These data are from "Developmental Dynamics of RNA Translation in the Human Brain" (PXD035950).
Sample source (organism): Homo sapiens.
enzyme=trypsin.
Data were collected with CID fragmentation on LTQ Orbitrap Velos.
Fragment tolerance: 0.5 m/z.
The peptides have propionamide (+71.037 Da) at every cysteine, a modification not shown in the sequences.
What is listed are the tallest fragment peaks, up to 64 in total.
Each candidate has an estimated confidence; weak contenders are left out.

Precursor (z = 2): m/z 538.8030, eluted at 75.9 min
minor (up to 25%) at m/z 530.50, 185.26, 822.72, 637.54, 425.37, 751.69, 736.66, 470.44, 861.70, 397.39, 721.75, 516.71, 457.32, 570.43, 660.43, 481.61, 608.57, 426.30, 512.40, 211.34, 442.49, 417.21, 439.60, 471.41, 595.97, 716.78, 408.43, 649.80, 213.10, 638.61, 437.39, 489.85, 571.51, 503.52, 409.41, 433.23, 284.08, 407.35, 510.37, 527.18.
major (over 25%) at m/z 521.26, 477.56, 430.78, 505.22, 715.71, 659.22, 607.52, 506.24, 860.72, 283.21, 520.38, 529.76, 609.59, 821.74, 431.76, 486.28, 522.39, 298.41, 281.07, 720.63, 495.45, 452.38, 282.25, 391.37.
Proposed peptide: VGVTITDPFK - 0.75
Matched peaks: 391.37 [y3 +PFK], 607.52 [y5 +TD], 720.63 [y6 +I], 821.74 [y7 +T], 470.44 [b5], 529.76 [precursor-H2O^2], 608.57 [y5 M+1], 721.75 [y6 M+1], 822.72 [y7 M+1]